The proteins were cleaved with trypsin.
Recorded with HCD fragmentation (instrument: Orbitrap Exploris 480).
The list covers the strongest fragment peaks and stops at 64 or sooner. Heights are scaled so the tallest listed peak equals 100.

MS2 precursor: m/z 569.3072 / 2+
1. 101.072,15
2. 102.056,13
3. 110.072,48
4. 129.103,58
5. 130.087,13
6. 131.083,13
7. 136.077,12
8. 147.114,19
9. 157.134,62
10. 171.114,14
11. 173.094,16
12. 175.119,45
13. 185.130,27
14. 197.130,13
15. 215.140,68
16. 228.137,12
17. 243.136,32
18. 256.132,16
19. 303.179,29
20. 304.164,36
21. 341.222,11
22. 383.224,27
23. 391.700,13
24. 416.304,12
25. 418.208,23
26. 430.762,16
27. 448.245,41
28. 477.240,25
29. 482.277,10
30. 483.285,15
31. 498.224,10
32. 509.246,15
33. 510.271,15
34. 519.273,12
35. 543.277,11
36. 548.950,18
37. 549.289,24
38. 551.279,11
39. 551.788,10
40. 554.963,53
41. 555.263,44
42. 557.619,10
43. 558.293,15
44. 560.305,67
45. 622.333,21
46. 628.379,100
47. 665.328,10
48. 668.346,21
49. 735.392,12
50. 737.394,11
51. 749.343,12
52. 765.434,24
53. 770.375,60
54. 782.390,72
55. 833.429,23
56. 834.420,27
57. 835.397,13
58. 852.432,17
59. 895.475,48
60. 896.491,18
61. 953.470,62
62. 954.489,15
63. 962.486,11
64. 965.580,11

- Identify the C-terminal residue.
  R, arginine.

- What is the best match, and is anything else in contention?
  EIINLHDGAR
Posterior probability: 99%

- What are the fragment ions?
  102.056 a1 | 110.072 Imm-H | 175.119 y1 | 215.140 a2 | 243.136 b2 | 303.179 y3 | 341.222 internal IIN | 391.700 y7++ | 418.208 y4 | 448.245 y8++ | 555.263 y5 | 560.305 precursor-H2O++ | 668.346 y6 | 782.390 y7 | 895.475 y8

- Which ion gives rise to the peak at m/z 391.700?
  You are looking at y7++ at m/z 391.700, which corresponds to the last 7 residues (NLHDGAR), charge 2+.

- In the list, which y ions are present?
  y1, y3, y4, y5, y6, y7 and y8.